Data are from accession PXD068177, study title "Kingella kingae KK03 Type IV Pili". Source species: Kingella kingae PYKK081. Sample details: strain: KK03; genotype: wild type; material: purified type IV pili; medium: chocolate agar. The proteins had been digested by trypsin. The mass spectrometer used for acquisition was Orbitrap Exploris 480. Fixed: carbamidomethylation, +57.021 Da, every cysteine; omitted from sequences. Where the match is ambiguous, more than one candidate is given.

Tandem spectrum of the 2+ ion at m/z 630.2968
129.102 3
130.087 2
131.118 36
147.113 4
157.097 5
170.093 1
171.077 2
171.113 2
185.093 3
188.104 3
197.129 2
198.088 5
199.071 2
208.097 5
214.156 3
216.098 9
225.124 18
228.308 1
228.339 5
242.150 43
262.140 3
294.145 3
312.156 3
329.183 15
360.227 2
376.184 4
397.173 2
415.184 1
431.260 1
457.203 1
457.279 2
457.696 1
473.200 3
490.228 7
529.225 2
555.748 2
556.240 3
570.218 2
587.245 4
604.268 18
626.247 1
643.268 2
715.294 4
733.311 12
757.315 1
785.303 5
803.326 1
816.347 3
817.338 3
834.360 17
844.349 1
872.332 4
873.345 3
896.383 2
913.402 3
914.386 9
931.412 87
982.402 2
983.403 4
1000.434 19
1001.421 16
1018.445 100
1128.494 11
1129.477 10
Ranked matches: {"IQSPTENNNDK": 0.99}
Mods: none
Formula: C50H82N16O22
Calculated mass: 1258.5790 Da
Precursor mass error: +0.1 ppm
Bond coverage: 9 of 10
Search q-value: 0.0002
Protein: Factor H binding protein-like C-terminal domain-containing protein (NCTC10529_01327, A0AAX2J5H2)
Location: 198-208
Organism: Kingella kingae
Observed mass: 1258.579 Da
Residues the ladder does not order: I1-Q2
Explained peaks:
y9 1018.445
y8 931.412
b2 242.150
y9-H2O 1000.434
y5 604.268
b2-NH3 225.124
y7 834.360
y9-NH3 1001.421
b3 329.183
y6 733.311
y10-H2O 1128.494
y10-NH3 1129.477
y8-NH3 914.386
int(QS) 216.098
y4 490.228
int(QS-H2O) 198.088
int(SP-CO) 157.097
y1 147.113
y5-NH3 587.245
y3 376.184
y8-H2O 913.402
a2 214.156
y7-NH3 817.338
int(SP) 185.093
y1-H2O 129.102
y2 262.140
int(PTENN) 556.240
int(QS-CO) 188.104
b3-NH3 312.156
y7-H2O 816.347
y4-NH3 473.200
y1-NH3 130.087
y8-H2O^2+ 457.203
int(SPTE) 415.184
y8-NH3^2+ 457.696